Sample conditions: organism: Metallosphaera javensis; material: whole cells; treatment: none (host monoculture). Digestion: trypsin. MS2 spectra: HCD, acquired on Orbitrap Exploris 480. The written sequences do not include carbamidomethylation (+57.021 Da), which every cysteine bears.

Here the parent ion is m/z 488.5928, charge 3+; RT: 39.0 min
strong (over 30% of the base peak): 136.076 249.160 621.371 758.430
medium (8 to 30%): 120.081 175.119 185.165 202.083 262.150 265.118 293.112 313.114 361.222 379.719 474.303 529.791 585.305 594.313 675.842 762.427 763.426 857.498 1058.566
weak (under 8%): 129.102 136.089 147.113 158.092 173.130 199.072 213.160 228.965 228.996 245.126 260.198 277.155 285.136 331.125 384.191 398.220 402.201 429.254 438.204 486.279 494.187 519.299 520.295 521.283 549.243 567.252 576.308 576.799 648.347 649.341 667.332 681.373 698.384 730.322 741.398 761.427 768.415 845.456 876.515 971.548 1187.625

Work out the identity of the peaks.
mz,ion
175.12,y1 +R
262.15,y2 +S
361.22,y3 +V
474.30,y4 +L
621.37,y5 +F
758.43,y6 +H
379.72,y6^2+
857.50,y7 +V
429.25,y7^2+
971.55,y8 +N
486.28,y8^2+
1058.57,y9 +S
529.79,y9^2+
1187.63,y10 +E
594.31,y10^2+
675.84,y11^2+ +Y
277.16,b2 +IY
158.09,y1-17
245.13,y2-17
741.40,y6-17
521.28,y9-17^2+
585.31,y10-18^2+
667.33,y11-17^2+
249.16,a2
185.17,internal-LV-28
202.08,internal-SN
213.16,internal-LV
265.12,internal-YE-28
285.14,internal-HF
293.11,internal-YE
313.11,internal-ESN-18
331.13,internal-ESN
398.22,internal-HFL
494.19,internal-YESN
120.08,F immonium
136.08,Y immonium

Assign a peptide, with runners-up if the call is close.
IYESNVHFLVSR
How sure: 0.99
Competing matches: none

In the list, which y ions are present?
y1, y2, y3, y4, y5, y6, y7, y8, y9, y10 and y11.